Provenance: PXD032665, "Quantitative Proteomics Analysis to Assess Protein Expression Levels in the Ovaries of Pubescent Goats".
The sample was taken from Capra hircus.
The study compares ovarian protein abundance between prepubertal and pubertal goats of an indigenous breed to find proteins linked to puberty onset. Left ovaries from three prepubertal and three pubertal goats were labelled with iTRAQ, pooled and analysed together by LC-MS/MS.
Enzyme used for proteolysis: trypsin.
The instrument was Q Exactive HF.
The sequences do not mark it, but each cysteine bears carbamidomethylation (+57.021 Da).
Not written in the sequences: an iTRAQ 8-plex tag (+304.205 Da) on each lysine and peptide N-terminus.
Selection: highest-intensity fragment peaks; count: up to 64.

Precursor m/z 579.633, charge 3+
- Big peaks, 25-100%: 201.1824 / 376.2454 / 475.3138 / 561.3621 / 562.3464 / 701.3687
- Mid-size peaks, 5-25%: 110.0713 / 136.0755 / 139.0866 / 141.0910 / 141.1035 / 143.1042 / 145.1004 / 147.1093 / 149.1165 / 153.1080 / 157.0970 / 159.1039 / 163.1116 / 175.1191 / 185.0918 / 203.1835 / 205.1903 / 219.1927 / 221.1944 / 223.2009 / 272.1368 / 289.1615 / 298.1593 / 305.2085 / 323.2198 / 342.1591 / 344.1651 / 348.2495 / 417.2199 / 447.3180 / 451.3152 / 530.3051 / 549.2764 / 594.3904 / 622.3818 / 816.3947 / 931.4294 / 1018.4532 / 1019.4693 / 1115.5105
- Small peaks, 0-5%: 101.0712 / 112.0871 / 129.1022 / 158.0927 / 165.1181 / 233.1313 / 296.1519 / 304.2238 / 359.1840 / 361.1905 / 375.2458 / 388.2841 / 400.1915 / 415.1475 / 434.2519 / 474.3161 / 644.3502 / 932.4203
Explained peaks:
376.2454  b1
475.3138  b2
701.3687  y6
1018.4532  y9
622.3818  b3
175.1191  y1
447.3180  a2
816.3947  y7
157.0970  internal PS-CO
1115.5105  y10
594.3904  a3
931.4294  y8
417.2199  y3
289.1615  y2
530.3051  y4
185.0918  internal PS
348.2495  a1
272.1368  y2-NH3
400.1915  y3-NH3
415.1475  internal PSDD
112.0871  Imm-R-NH3
101.0712  Imm-Q
158.0927  y1-NH3
644.3502  y5
Candidate peptides:
  AVFPSDDGNLQNR 0.99
Mods: only the fixed ones; Intensity explained: 47%; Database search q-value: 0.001; Protein: Heme-binding protein 1 (HEBP1, A0A452DLZ9); Measured neutral mass: 1735.877 Da